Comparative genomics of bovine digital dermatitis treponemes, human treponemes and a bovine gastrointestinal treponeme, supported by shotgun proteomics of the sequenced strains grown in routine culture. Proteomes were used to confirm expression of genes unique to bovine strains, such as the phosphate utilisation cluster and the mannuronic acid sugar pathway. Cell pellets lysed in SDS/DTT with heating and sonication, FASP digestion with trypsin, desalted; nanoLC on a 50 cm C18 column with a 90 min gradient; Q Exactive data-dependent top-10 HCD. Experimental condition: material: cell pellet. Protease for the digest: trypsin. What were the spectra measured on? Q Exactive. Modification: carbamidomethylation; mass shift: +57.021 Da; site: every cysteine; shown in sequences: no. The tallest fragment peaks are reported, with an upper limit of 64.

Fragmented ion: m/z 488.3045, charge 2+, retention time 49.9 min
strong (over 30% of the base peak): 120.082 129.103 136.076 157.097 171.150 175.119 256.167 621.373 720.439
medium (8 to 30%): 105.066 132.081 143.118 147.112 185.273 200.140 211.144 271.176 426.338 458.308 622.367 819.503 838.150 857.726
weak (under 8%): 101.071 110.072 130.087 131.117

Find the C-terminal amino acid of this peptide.
Arginine, written R.

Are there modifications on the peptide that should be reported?
No, there is none to report.

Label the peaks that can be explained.
175.119 -> y(1)+ +R, 458.308 -> y(4)+ +GII, 621.373 -> y(5)+ +Y, 720.439 -> y(6)+ +V, 819.503 -> y(7)+ +V, 157.097 -> b(2)+ +GV, 256.167 -> b(3)+ +V, 271.176 -> y(2)-NH3+, 129.103 -> a(2)+, 136.076 -> immonium Y

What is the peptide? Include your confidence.
GVVVYGIIR
Reliability: 99%
Runners-up: n/a

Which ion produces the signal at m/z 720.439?
It is y(6)+ at m/z 720.439: the last 6 residues (VYGIIR), charge 1+.

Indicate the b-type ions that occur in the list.
b2 and b3.